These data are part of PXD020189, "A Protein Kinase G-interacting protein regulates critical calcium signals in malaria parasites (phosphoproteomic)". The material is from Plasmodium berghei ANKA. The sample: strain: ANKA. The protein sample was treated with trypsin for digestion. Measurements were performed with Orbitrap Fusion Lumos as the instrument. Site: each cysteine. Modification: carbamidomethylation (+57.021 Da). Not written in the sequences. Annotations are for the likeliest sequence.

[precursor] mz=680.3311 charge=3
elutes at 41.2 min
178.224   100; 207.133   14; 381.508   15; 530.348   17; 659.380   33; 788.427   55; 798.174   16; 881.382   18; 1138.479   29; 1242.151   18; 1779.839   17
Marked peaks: y4 530.348, y5 659.380, y6 788.427, b8 881.382, b10 1138.479
Likeliest peptide: N(deam)SLAHNNEQEIEELNKR (uncertain); else NSLAHN(deam)NEQEIEELNKR (outside chance); else NSLAHNN(deam)EQEIEELNKR (outside chance)